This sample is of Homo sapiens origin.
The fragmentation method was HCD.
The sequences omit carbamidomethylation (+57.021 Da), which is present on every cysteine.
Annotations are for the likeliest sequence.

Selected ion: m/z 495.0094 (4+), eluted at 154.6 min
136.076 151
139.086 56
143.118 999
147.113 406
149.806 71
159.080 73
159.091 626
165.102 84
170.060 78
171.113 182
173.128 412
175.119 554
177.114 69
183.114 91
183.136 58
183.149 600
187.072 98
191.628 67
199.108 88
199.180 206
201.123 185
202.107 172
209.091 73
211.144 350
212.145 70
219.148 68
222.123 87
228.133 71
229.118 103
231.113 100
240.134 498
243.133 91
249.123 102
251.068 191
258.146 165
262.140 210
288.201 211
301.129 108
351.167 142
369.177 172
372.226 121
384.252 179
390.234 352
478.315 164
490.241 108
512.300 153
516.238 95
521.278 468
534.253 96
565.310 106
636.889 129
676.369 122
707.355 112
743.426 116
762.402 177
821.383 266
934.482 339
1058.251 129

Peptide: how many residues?
Number of residues: 16.

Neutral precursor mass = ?
Mass (neutral) 1976.008 Da, computed as (m/z − 1.00728) × 4.

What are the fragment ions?
a2 143.118, immonium W 159.091, y4 521.278, y1 147.113, y3 390.234, y7 934.482, y2 262.140, b2 171.113, y3-H2O 372.226, y5 707.355, internal EKEF 534.253

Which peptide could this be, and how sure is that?
AVEKEFEPLLNWMKDK
Estimated confidence: 0.99

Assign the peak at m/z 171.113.
m/z 171.113 is due to b2, that is, the first 2 residues (AV), charge 1+.

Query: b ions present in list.
b2.